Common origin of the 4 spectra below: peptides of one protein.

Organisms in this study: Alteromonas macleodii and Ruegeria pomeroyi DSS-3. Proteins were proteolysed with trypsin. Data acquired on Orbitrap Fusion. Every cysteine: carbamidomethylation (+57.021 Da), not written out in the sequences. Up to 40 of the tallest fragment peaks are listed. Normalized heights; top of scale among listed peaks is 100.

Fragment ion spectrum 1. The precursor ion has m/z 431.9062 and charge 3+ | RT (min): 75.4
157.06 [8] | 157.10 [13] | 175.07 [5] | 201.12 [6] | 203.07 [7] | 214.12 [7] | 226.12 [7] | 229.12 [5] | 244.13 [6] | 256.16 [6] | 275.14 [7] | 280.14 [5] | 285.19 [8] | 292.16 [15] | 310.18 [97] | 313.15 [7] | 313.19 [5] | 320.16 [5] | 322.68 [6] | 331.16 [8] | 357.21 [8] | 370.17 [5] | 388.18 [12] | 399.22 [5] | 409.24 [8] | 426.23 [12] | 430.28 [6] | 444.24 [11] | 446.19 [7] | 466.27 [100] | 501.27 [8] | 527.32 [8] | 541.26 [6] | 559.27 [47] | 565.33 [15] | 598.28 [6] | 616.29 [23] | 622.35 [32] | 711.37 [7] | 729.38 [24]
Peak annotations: 310.18 -> y2 +YK | 409.24 -> y3 +V | 466.27 -> y4 +G | 565.33 -> y5 +V | 622.35 -> y6 +G | 203.07 -> b2 +SD | 331.16 -> b3 +K | 444.24 -> b4 +I | 559.27 -> b5 +D | 280.14 -> b5++ | 729.38 -> b7 +LG | 292.16 -> y2-H2O | 313.15 -> b3-H2O | 541.26 -> b5-H2O | 711.37 -> b7-H2O | 175.07 -> a2 | 426.23 -> parent-NH3+++ | 157.10 -> internal GV | 201.12 -> internal ID-CO | 214.12 -> internal GVG | 229.12 -> internal ID | 244.13 -> internal DK | 256.16 -> internal VGV | 313.19 -> internal GVGV | 320.16 -> internal GVY | 357.21 -> internal DKI | 399.22 -> internal IDLG
Proposed peptide: SDKIDLGVGVYK, probability 99%

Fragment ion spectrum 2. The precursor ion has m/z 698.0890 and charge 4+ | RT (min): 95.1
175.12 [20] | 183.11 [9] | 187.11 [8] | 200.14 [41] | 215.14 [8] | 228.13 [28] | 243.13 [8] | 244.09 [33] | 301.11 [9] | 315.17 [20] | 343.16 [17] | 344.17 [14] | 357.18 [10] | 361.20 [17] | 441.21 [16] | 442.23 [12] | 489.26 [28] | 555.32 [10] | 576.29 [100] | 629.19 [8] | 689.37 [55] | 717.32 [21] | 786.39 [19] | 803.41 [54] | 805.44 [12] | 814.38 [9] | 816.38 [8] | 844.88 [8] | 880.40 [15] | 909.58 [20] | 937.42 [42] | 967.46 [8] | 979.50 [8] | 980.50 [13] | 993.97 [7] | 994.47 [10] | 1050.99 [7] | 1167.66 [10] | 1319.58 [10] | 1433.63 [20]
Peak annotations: 175.12 -> y1 +R | 361.20 -> y2 +W | 489.26 -> y3 +Q | 576.29 -> y4 +S | 689.37 -> y5 +L | 803.41 -> y6 +N | 244.09 -> b3 +AGD | 343.16 -> b4 +V | 442.23 -> b5 +V | 555.32 -> b6 +L | 1433.63 -> b13 | 717.32 -> b13++ | 816.38 -> b15++ +PT | 844.88 -> b16++ +G | 880.40 -> b17++ +A | 937.42 -> b18++ +N | 993.97 -> b19++ +L | 1050.99 -> b20++ +N | 344.17 -> y2-NH3 | 786.39 -> y6-NH3 | 315.17 -> a4 | 200.14 -> internal NL-CO | 228.13 -> internal NL | 441.21 -> internal PTGAN | 994.47 -> b19++ isotope
Proposed peptide: AGDVVLLHGCCHNPTGANLNLSQWR, probability 99%

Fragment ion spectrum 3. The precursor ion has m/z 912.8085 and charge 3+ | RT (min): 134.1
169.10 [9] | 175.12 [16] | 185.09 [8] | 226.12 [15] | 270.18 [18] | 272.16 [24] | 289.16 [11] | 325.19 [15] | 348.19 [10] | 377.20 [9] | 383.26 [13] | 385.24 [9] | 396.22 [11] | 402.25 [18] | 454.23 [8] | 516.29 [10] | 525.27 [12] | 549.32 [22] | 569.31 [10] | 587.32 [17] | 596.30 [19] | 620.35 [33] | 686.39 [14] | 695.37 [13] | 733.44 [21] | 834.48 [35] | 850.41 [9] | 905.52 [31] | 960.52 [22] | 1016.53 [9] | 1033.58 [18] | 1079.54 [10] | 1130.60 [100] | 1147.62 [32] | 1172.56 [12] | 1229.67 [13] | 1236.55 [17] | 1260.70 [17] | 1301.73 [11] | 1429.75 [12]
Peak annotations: 175.12 -> y1 +R | 289.16 -> y2 +N | 402.25 -> y3 +L | 549.32 -> y4 +F | 620.35 -> y5 +A | 733.44 -> y6 +L | 834.48 -> y7 +T | 905.52 -> y8 +A | 1033.58 -> y9 +Q | 1147.62 -> y10 +N | 1260.70 -> y11 +L | 272.16 -> b3 +TGL | 385.24 -> b4 +L | 1130.60 -> y10-NH3
Proposed peptide: TGLLM[Oxidation]AVSQDSGQTALNQATLAFLNR, probability 90%
Likely also present: APQVEAVPLAPFLDAMR (2+), giving 169.10 -> b2 | 377.20 -> y3 | 396.22 -> b4 | 525.27 -> b5 | 596.30 -> b6 | 695.37 -> b7 | 1229.67 -> y11 | 1429.75 -> y13

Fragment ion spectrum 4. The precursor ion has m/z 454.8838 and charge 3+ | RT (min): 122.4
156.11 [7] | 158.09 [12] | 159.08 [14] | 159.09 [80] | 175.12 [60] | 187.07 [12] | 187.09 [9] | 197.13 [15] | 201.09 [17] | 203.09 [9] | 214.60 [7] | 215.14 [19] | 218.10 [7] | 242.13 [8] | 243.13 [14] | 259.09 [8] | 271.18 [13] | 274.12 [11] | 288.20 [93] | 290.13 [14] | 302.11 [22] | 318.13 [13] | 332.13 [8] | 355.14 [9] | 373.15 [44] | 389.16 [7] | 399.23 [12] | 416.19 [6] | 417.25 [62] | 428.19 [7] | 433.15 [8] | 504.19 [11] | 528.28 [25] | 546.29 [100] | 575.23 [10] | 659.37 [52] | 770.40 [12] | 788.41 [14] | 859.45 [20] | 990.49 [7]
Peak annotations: 175.12 -> y1 +R | 288.20 -> y2 +I | 417.25 -> y3 +E | 546.29 -> y4 +E | 659.37 -> y5 +L | 788.41 -> y6 +E | 859.45 -> y7 +A | 990.49 -> y8 +M | 187.07 -> b2 +AD | 373.15 -> b3 +W | 504.19 -> b4 +M | 575.23 -> b5 +A | 158.09 -> y1-NH3 | 271.18 -> y2-NH3 | 399.23 -> y3-H2O | 528.28 -> y4-H2O | 770.40 -> y6-H2O | 355.14 -> b3-H2O | 159.08 -> a2 | 201.09 -> internal AE | 203.09 -> internal MA | 215.14 -> internal EL-CO | 243.13 -> internal EL | 259.09 -> internal EE | 274.12 -> internal DW-CO | 290.13 -> internal WM-CO | 302.11 -> internal DW | 318.13 -> internal WM | 332.13 -> internal MAE | 433.15 -> internal DWM | 159.09 -> immonium W
Proposed peptide: ADWMAELEEIR, probability 99%

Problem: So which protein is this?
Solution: Aromatic amino acid aminotransferase (tyrB, Q5LM44, Ruegeria pomeroyi).

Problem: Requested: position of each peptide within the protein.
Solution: SDKIDLGVGVYK (26-37), AGDVVLLHGCCHNPTGANLNLSQWR (168-192), TGLLMAVSQDSGQTALNQATLAFLNR (252-277), ADWMAELEEIR (302-312).

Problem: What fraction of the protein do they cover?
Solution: 19% coverage, from 74 of 394 residues.